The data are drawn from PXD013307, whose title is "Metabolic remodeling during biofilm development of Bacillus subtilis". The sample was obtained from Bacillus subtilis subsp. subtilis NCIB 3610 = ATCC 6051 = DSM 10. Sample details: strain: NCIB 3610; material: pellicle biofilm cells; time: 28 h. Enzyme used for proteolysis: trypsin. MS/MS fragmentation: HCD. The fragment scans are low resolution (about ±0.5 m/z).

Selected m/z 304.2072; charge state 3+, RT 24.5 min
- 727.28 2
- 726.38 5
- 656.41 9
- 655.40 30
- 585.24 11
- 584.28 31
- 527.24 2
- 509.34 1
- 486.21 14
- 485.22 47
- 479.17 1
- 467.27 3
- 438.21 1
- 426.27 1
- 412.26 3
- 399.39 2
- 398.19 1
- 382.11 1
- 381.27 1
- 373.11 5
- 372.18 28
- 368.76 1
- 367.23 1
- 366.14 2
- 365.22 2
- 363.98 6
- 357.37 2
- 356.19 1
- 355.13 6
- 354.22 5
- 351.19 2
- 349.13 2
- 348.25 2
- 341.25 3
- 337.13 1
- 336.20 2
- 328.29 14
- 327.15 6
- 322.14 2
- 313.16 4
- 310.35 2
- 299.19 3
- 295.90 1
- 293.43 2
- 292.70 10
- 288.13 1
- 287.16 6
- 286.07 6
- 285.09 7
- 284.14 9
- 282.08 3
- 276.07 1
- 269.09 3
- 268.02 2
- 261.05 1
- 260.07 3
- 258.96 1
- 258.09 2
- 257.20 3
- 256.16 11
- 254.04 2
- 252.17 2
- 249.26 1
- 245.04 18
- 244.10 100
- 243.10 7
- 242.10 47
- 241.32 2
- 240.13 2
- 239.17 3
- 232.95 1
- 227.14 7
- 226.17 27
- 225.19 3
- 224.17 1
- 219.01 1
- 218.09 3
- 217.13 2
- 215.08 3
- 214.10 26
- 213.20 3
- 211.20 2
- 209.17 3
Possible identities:
* LAAAVLKPK (secure, 99%)
Mods: none
Elemental formula: C43H79N11O10
Precursor error: -1.5 ppm
Backbone bonds with an ion: 7 of 8
From protein: Phosphate acyltransferase (plsX, P71018)
Residues: 258-266
Measured neutral mass: 909.600 Da
Order taken from the database: P8-K9
Fragment matches: 214.10 b5(2+) | 226.17 y2-H2O | 244.10 y2 | 256.16 b3 | 284.14 y5-NH3(2+) or y5-H2O(2+) | 292.70 y5(2+) | 327.15 b4 | 328.29 y6(2+) | 354.22 y3-H2O | 372.18 y3 | 373.11 y3 iso1 | 399.39 y8(2+) | 485.22 y4 | 486.21 y4 iso1 | 584.28 y5 | 585.24 y5 iso1 | 655.40 y6 | 656.41 y6 iso1 | 726.38 y7 | 727.28 y7 iso1